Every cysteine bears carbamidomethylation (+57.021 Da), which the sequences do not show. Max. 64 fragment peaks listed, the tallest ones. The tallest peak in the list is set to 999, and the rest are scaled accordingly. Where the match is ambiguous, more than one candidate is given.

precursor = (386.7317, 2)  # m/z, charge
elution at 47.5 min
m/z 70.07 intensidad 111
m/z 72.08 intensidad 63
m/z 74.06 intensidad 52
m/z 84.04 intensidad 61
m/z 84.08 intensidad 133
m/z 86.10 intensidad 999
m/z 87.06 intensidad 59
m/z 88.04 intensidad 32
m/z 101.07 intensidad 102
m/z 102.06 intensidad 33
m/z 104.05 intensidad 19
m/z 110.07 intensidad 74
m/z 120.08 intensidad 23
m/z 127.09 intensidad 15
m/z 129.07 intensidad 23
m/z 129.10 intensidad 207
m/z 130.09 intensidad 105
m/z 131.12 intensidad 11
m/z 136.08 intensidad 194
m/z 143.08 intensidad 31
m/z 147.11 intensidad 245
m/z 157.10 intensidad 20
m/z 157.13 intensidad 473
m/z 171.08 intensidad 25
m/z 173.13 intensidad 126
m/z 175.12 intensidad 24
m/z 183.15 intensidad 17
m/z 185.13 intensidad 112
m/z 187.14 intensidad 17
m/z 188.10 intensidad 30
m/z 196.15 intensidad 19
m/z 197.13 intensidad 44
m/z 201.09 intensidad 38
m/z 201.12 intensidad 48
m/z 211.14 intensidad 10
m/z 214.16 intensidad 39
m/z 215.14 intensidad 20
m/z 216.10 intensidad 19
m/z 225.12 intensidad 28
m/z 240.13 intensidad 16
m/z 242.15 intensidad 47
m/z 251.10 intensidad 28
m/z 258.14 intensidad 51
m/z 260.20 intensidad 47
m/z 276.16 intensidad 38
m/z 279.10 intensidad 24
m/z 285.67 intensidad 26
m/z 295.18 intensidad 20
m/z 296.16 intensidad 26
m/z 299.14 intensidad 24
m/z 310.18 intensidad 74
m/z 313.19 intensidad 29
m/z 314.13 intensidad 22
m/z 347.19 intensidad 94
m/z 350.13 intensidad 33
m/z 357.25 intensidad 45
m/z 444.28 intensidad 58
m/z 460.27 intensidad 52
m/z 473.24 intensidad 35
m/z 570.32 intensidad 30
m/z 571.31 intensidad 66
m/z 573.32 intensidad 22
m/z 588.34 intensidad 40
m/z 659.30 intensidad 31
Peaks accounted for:
ion	m/z
y1 +K	147.11
y2 +E	276.16
y3 +A	347.19
y4 +I	460.27
y5 +Q	588.34
b2 +AL	185.13
b3 +Q	313.19
y1-H2O	129.10
y1-NH3	130.09
y2-H2O	258.14
y5-H2O	570.32
y5-NH3	571.31
y5-H2O^2	285.67
b3-H2O	295.18
b3-NH3	296.16
a2	157.13
internal-AE	201.09
internal-LQ-CO	214.16
internal-LQ	242.15
Imm-E-H2O	84.04
Imm-K-NH3	84.08
Imm-L/I	86.10
Imm-Q	101.07
Imm-E	102.06
Match: ALQIAEK
Match probability: 75%
Precursor neutral mass: 771.449 Da

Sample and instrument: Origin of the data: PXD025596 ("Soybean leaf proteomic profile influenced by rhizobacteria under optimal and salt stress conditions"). Organism(s): Glycine max. Soybean seeds were inoculated with the rhizobacteria Rhizobium sp. SL42, Hydrogenophaga sp. SL48, or both, with or without Bradyrhizobium japonicum, and grown under optimal or 150 mM NaCl conditions. Leaf proteomes were compared between inoculated and control plants to study growth promotion and salt stress responses. Proteins were cut into peptides with trypsin. The mass spectrometer used for acquisition was Q Exactive HF.